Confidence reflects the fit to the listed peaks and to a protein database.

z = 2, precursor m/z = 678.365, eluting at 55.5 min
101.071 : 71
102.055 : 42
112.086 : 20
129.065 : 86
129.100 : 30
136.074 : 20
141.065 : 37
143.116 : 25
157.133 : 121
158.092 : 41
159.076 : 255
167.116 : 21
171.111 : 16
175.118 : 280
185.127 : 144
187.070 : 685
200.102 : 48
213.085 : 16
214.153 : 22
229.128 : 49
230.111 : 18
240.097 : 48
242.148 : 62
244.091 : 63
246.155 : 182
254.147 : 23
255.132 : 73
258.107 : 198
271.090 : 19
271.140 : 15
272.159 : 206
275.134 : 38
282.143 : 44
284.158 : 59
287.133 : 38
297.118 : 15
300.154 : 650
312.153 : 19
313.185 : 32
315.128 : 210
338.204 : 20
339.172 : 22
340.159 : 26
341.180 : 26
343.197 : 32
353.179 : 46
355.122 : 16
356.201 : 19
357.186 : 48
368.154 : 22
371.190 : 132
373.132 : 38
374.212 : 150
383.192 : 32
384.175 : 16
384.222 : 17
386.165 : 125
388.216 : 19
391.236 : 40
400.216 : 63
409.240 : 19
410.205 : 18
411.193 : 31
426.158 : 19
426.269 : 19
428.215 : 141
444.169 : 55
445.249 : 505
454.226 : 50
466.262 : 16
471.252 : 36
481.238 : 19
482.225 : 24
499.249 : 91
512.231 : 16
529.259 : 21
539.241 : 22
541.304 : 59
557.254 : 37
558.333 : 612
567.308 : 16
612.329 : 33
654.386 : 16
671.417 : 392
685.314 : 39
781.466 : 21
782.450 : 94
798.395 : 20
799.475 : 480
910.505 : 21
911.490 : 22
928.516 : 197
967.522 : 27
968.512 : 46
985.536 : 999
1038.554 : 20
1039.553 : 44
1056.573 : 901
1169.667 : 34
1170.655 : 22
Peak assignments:
mz,ion
101.071,Imm-Q
102.055,Imm-E
112.086,Imm-R-NH3
129.065,int AG
157.133,int AI-CO
158.092,y1-NH3
159.076,a2
175.118,y1
185.127,int AI
187.070,b2
200.102,int AQ
214.153,int QI-CO
229.128,y2-NH3
230.111,int EQ-CO
240.097,int EQ-H2O
242.148,int QI
246.155,y2
258.107,int EQ
271.140,int AQA
272.159,a3
282.143,b3-H2O
297.118,int GEQ-H2O
300.154,b3
313.185,int IAQ
315.128,int GEQ
343.197,a4
353.179,b4-H2O
356.201,y3-H2O
357.186,y3-NH3
371.190,b4
374.212,y3
384.222,int IAQA
386.165,int AGEQ
400.216,a5
410.205,b5-H2O
426.269,int QIIA
428.215,b5
445.249,y4
529.259,a6
539.241,b6-H2O
541.304,y5-NH3
557.254,b6
558.333,y5
654.386,y6-NH3
671.417,y6
685.314,b7
782.450,y7-NH3
798.395,b8
799.475,y7
910.505,y8-H2O
928.516,y8
967.522,y9-H2O
968.512,y9-NH3
985.536,y9
1039.553,y10-NH3
1056.573,y10
1169.667,y11
Proposed sequence: DAIAGEQIIAQAR (confidence 99%)
Calculated mass: 1354.7205 Da | Taxon: Nitrospira moscoviensis | Neutral mass: 1354.715 Da | Residues the ladder does not order: D1-A2

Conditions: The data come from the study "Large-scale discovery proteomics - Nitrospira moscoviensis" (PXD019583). The sample originates from Nitrospira moscoviensis. Conditions of this sample: run type: fraction series; strain: M-1; genome: NZ_CP011801.1; material: cells; medium: NOB mineral salts medium with nitrite; setting: membrane bioreactor, steady state; extract: soluble protein fraction, high pH reversed-phase fractionated; fraction: high pH fraction 3. The digestion used trypsin. MS instrument: Q Exactive.